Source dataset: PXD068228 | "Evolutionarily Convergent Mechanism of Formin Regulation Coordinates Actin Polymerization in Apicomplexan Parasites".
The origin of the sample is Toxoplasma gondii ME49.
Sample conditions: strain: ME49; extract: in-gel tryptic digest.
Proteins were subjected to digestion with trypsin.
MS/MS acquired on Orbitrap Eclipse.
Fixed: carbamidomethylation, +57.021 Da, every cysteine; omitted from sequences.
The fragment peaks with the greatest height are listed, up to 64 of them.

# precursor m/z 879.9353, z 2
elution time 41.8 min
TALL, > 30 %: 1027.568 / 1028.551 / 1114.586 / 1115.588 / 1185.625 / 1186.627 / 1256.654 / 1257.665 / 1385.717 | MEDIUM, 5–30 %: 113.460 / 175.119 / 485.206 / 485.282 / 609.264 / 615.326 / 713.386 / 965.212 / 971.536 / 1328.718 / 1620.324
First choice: GTSEGAAASGGSLVEGPGVR [probable, 90%]
Modifications: none | Molecular formula: C71H119N23O29 | Monoisotopic mass: 1757.8544 Da | Error: +0.9 ppm | Explained intensity: 50% | Bond coverage: 7 of 19 | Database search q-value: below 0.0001 | Protein: GYF domain-containing protein (TGME49_298610, A0A125YK80) | Taxon: Toxoplasma gondii | Neutral mass: 1757.856 Da | Order taken from the database: G1-A6, G10-L13, V14-E15, G16-V19
Matched peaks:
y12 isotope	1115.588
y12	1114.586
y13	1185.625
y14	1256.654
y11	1027.568
y5	485.282
y1	175.119
y7	713.386
b6-H2O	485.206